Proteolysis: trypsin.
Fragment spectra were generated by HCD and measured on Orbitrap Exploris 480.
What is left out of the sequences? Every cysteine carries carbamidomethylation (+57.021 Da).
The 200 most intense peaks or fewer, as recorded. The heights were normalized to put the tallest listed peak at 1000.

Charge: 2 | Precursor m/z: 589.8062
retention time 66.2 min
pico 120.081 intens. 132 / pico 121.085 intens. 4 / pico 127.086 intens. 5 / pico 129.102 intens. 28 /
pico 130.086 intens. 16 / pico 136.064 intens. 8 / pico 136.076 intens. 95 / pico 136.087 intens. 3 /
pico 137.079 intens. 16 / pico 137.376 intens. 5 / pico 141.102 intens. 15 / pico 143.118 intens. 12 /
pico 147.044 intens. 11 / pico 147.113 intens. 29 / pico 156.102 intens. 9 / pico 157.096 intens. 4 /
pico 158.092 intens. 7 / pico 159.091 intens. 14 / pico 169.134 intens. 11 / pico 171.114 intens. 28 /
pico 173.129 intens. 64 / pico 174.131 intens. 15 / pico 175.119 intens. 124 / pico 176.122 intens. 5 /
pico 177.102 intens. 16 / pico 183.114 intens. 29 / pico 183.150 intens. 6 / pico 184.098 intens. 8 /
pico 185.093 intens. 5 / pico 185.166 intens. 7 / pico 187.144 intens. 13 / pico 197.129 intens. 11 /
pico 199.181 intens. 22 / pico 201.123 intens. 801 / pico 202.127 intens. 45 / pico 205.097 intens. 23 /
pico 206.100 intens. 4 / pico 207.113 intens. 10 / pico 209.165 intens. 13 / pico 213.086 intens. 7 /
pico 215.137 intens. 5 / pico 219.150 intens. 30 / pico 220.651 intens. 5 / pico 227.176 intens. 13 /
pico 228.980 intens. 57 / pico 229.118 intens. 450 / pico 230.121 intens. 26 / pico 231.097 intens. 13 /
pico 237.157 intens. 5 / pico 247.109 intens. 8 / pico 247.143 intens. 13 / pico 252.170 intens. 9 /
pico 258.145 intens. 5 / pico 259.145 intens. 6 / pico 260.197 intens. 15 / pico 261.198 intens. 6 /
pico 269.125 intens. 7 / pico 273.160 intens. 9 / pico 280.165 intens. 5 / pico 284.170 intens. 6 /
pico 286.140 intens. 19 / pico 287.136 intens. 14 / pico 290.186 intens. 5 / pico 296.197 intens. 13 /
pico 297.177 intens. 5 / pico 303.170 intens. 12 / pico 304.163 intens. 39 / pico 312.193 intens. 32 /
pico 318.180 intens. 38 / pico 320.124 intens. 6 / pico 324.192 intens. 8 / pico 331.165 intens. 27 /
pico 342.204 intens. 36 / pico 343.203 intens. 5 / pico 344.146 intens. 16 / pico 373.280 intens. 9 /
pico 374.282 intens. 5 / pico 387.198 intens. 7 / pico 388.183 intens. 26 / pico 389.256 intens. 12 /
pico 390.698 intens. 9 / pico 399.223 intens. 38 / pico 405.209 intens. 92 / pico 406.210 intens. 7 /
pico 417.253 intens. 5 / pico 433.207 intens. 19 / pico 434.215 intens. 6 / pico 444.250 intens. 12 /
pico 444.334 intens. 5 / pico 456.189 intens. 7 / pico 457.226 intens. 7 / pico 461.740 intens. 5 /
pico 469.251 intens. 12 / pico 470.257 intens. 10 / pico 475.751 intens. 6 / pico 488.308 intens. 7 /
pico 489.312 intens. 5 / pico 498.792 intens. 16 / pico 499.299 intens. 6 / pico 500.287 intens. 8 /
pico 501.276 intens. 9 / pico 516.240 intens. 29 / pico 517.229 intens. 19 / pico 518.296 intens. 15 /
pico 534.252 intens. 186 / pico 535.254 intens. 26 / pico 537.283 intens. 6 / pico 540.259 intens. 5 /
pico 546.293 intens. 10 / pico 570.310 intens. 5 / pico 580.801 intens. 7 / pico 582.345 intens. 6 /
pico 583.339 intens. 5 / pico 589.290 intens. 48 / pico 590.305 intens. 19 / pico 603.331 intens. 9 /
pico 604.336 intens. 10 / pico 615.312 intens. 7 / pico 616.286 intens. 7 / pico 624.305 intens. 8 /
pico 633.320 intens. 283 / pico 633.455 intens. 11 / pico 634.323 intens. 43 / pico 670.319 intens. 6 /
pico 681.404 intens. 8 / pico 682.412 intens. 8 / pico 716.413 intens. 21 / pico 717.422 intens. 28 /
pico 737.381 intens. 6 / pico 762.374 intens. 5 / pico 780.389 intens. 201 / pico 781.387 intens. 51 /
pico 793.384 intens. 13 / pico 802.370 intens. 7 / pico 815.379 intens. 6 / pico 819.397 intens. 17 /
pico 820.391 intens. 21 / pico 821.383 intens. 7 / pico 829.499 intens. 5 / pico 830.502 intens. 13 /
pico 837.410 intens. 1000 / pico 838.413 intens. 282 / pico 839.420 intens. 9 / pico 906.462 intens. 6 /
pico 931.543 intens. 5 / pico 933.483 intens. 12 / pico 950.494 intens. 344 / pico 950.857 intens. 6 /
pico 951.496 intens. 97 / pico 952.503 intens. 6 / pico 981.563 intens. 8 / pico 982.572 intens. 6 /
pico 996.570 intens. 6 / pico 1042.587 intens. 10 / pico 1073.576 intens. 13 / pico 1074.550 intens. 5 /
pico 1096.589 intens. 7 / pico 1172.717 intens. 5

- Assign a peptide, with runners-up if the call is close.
  DLLGFVETER (prob. 0.99)

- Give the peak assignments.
  837.410 (y7); 201.123 (a2); 229.118 (b2); 950.494 (y8); 633.320 (y5); 838.413 (y7 isotope); 780.389 (y6); 534.252 (y4); 120.081 (immonium F); 175.119 (y1); 951.496 (y8 isotope); 405.209 (y3); 781.387 (y6 isotope); 202.127 (a2 isotope); 634.323 (y5 isotope); 304.163 (y2); 318.180 (int. LGF); 399.223 (b4); 342.204 (b3); 219.150 (int. FV-CO); 516.240 (y4-H2O); 171.114 (int. LG); 535.254 (y4 isotope); 388.183 (y3-NH3); 230.121 (b2 isotope); 205.097 (int. GF); 199.181 (int. LL-CO); 820.391 (y7-NH3); 517.229 (y4-NH3); 433.207 (int. GFVE); 819.397 (y7-H2O); 177.102 (int. GF-CO); 518.296 (a5); 287.136 (y2-NH3); 247.143 (int. FV); 231.097 (int. ET); 227.176 (int. LL); 143.118 (int. LG-CO); 546.293 (b5); 390.698 (y6++); 839.420 (y7 2nd isotope); 324.192 (b3-H2O); 580.801 (parent-H2O++); 387.198 (y3-H2O); 213.086 (int. ET-H2O); 406.210 (y3 isotope); 615.312 (y5-H2O); 158.092 (y1-NH3); 475.751 (y8++); 434.215 (int. GFVE isotope); 952.503 (y8 2nd isotope); 762.374 (y6-H2O); 176.122 (y1 isotope); 121.085 (immonium F isotope); 206.100 (int. GF isotope)

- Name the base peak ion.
  The peak at m/z 837.410 belongs to y7, i.e. the last 7 residues (GFVETER), charge 1+.

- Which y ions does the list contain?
  y1, y2, y3, y4, y5, y6, y7 and y8.

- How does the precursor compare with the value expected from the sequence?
  Theory gives m/z 589.8062; the error is then 0.0 ppm.

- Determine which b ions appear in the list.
  b2, b3, b4 and b5.